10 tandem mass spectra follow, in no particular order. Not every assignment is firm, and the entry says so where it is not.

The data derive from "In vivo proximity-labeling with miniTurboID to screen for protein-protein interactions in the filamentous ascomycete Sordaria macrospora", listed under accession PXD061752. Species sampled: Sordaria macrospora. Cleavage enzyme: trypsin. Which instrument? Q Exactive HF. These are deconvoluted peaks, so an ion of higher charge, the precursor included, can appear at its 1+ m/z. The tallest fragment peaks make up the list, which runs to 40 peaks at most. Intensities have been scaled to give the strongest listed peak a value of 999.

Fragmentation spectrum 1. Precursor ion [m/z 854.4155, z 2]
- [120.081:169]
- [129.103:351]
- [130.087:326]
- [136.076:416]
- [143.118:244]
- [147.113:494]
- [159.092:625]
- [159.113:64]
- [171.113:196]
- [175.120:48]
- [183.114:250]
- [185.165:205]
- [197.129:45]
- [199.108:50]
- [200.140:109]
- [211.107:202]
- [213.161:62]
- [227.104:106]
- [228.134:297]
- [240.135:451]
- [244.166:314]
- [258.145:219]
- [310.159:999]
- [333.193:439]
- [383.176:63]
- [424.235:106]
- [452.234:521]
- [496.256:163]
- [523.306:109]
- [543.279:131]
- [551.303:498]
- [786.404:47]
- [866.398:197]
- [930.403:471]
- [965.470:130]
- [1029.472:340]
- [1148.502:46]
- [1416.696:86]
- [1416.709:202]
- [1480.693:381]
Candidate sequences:
- LNPK(bio)VGTM(ox)EYWK (prob. 0.90)
Modifications: biotinylation on K4 and oxidation on M8; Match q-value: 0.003; Organism: Sordaria macrospora
Explained peaks: y(1)-H2O 129.103, y(1)-NH3 130.087, imm. Y 136.076, y(1) 147.113, imm. W 159.092, a(2) 200.140, b(2)-NH3 211.107, b(2) 228.134, int VGT-H2O 240.135, int VGT 258.145, y(2) 333.193, int PK(bio)-CO 424.235, int PK(bio) 452.234, y(3) 496.256, int PK(bio)V 551.303, y(7) 930.403, y(8)-CH4SO 965.470, y(8) 1029.472, y(10)-CH4SO 1416.696, y(10) 1480.693

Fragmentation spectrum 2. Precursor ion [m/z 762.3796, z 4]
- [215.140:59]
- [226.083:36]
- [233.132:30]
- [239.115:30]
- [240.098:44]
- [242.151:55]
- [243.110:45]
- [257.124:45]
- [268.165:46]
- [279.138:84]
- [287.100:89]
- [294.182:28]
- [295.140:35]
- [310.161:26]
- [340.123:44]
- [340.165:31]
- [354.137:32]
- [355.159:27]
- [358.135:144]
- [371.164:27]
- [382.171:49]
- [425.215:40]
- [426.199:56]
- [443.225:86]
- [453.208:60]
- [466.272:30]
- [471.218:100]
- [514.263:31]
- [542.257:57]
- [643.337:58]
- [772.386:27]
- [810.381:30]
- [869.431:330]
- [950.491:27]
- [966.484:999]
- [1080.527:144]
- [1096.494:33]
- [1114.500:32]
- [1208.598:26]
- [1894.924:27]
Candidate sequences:
- GGGDAIAGGATATNPTIATLQQNPPENK(bio)R (prob. 0.40)
- other (prob. 0.60)
Explained peaks: int TI 215.140, int LQ 242.151, int QN 243.110, int QQ 257.124, b(4) 287.100, b(5)-H2O 340.123, b(5) 358.135, a(6) 443.225, b(6)-H2O 453.208, b(6) 471.218, a(7) 514.263, b(7) 542.257, y(3) 643.337, y(4) 772.386, b(11)-H2O 810.381, y(5) 869.431, y(6) 966.484, y(7) 1080.527, b(14)-H2O 1096.494, b(14) 1114.500, y(8) 1208.598

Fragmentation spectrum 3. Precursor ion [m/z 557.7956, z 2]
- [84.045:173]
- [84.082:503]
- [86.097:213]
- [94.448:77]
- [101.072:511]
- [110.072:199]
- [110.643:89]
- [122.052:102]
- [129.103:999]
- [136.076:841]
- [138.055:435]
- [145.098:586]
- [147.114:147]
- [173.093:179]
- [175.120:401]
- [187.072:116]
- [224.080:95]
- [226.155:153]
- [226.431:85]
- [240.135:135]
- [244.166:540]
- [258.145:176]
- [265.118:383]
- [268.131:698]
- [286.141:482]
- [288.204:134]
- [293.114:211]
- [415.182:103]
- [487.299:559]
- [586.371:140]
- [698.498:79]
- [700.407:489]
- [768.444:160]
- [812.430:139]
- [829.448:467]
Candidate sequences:
- (fo)-ASVENVSRPK (prob. 0.85)
- AS(fo)VENVSRPK (prob. 0.05)
The site of the modification is ambiguous.
Modifications: formylation on the N-terminus; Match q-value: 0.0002; Organism: Sordaria macrospora
Explained peaks for the first candidate: imm. E-H2O 84.045, imm. K-NH3 84.082, y(1)-H2O 129.103, y(1) 147.114, b(2) 187.072, y(2)-H2O 226.155, y(2) 244.166, a(3) 258.145, b(3)-H2O 268.131, b(3) 286.141, b(4) 415.182, y(4) 487.299, y(5) 586.371, y(6) 700.407, y(7)-NH3 812.430, y(7) 829.448

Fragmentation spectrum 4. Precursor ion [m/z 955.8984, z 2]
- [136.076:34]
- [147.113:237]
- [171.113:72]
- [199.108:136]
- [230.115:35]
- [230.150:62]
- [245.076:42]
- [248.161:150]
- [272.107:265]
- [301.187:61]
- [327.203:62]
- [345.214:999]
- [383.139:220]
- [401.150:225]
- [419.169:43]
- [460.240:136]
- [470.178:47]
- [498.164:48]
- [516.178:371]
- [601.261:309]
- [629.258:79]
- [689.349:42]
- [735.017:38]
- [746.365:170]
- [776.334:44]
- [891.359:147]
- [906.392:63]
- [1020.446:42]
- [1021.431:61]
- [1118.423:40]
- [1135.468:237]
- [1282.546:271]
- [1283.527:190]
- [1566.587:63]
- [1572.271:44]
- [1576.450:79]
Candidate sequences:
- C(pyrocam)KEDIFDNC(cam)GTQDPTK (prob. 0.75)
- other (prob. 0.25)
Explained peaks: y(1) 147.113, int PT-CO 171.113, int PT 199.108, int TQ 230.115, y(2)-H2O 230.150, int ED 245.076, y(2) 248.161, b(2) 272.107, y(3)-H2O 327.203, y(3) 345.214, b(3)-H2O 383.139, b(3) 401.150, y(4) 460.240, b(4)-H2O 498.164, b(4) 516.178, b(5) 629.258, y(6) 689.349, y(7) 746.365, b(6) 776.334, b(7) 891.359, y(9) 1020.446, y(10) 1135.468, y(11) 1282.546, b(13) 1566.587

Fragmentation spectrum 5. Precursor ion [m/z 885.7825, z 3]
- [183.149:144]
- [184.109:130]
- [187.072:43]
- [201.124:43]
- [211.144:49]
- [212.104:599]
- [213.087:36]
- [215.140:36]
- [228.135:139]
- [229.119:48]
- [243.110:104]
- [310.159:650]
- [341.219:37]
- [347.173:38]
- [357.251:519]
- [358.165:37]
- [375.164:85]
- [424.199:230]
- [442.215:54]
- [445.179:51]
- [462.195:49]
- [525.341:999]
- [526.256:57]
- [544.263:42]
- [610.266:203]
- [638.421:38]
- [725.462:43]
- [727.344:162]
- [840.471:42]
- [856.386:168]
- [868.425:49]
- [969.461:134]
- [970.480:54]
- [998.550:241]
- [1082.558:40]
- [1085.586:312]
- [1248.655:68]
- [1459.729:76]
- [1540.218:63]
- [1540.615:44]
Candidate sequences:
- DASK(bio)VELLNPNYSGTDSIPAPIK (prob. 0.90)
Modifications: biotinylation on K4; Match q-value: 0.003; Organism: Sordaria macrospora
Explained peaks: int IP-CO 183.149, int NP-CO 184.109, b(2) 187.072, int SI 201.124, int IP 211.144, int NP 212.104, int LN 228.135, int VE 229.119, int LLN 341.219, y(3) 357.251, int PNY 375.164, int SK(bio)-H2O 424.199, int SK(bio) 442.215, y(5) 525.341, b(4)-H2O 610.266, y(6) 638.421, y(7) 725.462, b(5) 727.344, y(8) 840.471, b(6) 856.386, b(7) 969.461, y(10) 998.550, b(8) 1082.558, y(11) 1085.586, y(12) 1248.655, y(14) 1459.729

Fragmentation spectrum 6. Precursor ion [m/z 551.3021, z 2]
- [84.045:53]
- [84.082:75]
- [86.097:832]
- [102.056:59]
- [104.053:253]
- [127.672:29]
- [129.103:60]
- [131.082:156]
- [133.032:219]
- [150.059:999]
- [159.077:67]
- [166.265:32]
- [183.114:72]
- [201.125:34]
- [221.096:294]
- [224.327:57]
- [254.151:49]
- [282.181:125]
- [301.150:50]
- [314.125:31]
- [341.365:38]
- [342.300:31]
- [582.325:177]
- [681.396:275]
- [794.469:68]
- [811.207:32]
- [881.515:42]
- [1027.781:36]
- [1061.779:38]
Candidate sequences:
- KGDPLAVLSAM (prob. 0.99)
Modifications: none; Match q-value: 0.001; Organism: Sordaria macrospora; Termini: one end was not made by the enzyme
Explained peaks: imm. K-NH3 84.082, imm. L/I 86.097, imm. M 104.053, int SA-CO 131.082, y(1) 150.059, int SA 159.077, int LS-H2O 183.114, int LS 201.125, y(2) 221.096, int PLA 282.181, b(3) 301.150, b(6) 582.325, b(7) 681.396, b(8) 794.469, b(9) 881.515

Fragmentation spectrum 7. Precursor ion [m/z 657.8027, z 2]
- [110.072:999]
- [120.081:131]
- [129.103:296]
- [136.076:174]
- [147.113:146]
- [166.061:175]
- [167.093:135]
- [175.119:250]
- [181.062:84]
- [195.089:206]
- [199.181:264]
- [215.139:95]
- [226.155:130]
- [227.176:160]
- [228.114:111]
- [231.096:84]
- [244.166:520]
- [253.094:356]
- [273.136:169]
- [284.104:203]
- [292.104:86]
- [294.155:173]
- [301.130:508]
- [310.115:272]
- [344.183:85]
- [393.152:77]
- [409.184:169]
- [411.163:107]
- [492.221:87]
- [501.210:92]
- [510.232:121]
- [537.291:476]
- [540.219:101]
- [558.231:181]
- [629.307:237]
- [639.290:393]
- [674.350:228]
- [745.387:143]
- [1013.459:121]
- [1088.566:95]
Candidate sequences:
- YHDDFYTQPK at M+1 (prob. 0.40)
- other (prob. 0.60)
Explained peaks: imm. H 110.072, imm. F 120.081, y(1)-H2O 129.103, imm. Y 136.076, y(1) 147.113, y(2)-H2O 226.155, y(2) 244.166, a(2) 273.136, b(2) 301.130, y(8) 1013.459

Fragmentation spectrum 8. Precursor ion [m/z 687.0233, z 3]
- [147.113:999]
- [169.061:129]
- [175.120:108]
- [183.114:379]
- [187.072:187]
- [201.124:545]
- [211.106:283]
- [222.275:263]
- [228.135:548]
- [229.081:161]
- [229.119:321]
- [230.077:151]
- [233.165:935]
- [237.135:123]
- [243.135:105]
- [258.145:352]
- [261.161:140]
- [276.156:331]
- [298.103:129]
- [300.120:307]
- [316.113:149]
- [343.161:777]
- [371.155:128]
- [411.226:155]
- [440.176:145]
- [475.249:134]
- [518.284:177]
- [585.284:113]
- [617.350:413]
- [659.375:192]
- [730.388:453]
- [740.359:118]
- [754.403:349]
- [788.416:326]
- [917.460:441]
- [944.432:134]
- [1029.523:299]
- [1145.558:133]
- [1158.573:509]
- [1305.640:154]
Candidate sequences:
- FLSRPEIGEEFHVELEK (prob. 0.99)
Modifications: none; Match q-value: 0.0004; Organism: Sordaria macrospora; Termini: one end was not made by the enzyme
Explained peaks: y(1) 147.113, int GE-H2O 169.061, int LS-H2O 183.114, int GE 187.072, int LS 201.124, int VE-H2O 211.106, int VE 229.119, a(2) 233.165, int HV 237.135, int EI 243.135, y(2)-H2O 258.145, b(2) 261.161, y(2) 276.156, int GEE-H2O 298.103, int GEE 316.113, y(4) 518.284, y(5) 617.350, b(6) 730.388, y(6) 754.403, b(9) 1029.523, b(10) 1158.573, b(11) 1305.640

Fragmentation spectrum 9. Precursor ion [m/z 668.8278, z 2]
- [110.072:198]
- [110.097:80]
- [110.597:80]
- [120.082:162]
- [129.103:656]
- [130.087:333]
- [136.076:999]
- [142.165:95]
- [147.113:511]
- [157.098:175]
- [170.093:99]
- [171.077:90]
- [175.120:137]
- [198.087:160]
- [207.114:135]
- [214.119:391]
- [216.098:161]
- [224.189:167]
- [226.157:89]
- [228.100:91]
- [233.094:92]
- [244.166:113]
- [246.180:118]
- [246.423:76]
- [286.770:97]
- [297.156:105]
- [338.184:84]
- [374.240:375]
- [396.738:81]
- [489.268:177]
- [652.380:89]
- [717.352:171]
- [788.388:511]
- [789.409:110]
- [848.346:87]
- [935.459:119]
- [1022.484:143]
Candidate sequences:
- VGGTSFANNN(deam)GAVK (prob. 0.98)
Modifications: deamidation on N10; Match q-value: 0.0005; Organism: Sordaria macrospora
Explained peaks: imm. F 120.082, a(2) 129.103, y(1)-NH3 130.087, y(1) 147.113, b(2) 157.098, int GGT-H2O 198.087, b(3) 214.119, int GGT 216.098, y(2) 246.180, b(4)-H2O 297.156, y(4) 374.240, y(5) 489.268, y(7) 717.352, y(8) 788.388, y(9) 935.459, y(10) 1022.484

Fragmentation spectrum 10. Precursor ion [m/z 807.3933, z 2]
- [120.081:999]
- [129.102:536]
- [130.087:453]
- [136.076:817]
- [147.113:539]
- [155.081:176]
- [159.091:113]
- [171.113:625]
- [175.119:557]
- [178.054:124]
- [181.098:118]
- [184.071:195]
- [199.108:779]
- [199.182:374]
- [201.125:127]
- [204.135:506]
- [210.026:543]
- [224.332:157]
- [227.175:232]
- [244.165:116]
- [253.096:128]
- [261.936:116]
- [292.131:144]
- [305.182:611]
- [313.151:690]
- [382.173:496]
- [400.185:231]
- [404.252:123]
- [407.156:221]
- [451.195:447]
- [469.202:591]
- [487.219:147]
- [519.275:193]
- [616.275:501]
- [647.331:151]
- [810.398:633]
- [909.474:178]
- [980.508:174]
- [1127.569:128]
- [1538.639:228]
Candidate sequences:
- (fo)-GINSSFAVYQDVTGK (prob. 0.90)
Modifications: formylation on the N-terminus; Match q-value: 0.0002; Organism: Sordaria macrospora
Explained peaks: imm. F 120.081, y(1)-H2O 129.102, y(1)-NH3 130.087, imm. Y 136.076, y(1) 147.113, a(2) 171.113, b(2)-H2O 181.098, b(2) 199.108, int VT 201.125, y(2) 204.135, int YQ 292.131, y(3) 305.182, b(3) 313.151, b(4)-H2O 382.173, b(4) 400.185, y(4) 404.252, int YQD 407.156, b(5)-H2O 469.202, b(5) 487.219, y(5) 519.275, b(6)-H2O 616.275, y(6) 647.331, y(7) 810.398, y(8) 909.474, y(9) 980.508, y(10) 1127.569